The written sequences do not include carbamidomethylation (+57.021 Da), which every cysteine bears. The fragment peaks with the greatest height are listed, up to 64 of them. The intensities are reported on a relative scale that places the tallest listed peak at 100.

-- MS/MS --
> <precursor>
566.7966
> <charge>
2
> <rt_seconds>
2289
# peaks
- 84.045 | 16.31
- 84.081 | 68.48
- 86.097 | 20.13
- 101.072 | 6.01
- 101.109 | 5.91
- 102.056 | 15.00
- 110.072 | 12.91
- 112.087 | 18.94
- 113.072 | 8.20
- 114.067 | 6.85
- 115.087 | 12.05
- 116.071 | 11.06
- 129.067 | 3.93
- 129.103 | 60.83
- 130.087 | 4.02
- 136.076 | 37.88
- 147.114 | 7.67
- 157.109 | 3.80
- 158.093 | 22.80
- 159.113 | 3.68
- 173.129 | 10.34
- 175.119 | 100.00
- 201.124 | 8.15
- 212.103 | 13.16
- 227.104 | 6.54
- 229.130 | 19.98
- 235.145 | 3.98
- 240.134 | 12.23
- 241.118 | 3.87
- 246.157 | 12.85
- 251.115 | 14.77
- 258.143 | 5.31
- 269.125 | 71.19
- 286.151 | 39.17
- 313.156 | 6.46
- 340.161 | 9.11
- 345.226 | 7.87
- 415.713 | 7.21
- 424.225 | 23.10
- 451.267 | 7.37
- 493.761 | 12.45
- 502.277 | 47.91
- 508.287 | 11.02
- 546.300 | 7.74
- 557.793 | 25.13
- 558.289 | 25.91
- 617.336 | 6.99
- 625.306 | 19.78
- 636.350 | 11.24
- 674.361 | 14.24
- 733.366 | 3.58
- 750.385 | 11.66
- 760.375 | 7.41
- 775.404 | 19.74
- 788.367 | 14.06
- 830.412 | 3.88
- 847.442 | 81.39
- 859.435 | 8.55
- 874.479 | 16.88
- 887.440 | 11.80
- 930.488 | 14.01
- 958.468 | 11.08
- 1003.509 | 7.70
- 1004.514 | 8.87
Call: ERPNQYVAR - high, 99%
Mods: none | Chemical formula: C48H77N17O15 | Mass error: +0.1 ppm | Matched intensity: 64% | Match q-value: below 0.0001
Peak annotations:
175.119 → y1
847.442 → y7
269.125 → b2-NH3
502.277 → y8++
286.151 → b2
136.076 → immonium Y
558.289 → prec-NH3++
557.793 → prec-H2O++
424.225 → y7++
158.093 → y1-NH3
229.130 → y2-NH3
625.306 → b5
112.087 → immonium R-NH3
84.045 → immonium E-H2O
102.056 → a1
788.367 → b6
212.103 → internal PN
246.157 → y2
493.761 → y8-NH3++
887.440 → b7
750.385 → y6
636.350 → y5
958.468 → b8
508.287 → y4
340.161 → internal PNQ
345.226 → y3
760.375 → a6
415.713 → y7-NH3++
313.156 → b5++
101.072 → immonium Q
830.412 → y7-NH3
157.109 → y1-H2O
733.366 → y6-NH3

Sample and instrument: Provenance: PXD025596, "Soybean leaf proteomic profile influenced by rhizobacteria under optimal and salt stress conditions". The sample was obtained from Glycine max. Recorded for this sample: material: leaf; setting: growth chamber, vermiculite; time: 28 days after planting. Proteins were digested with trypsin. Mass spectrometer used: Q Exactive HF.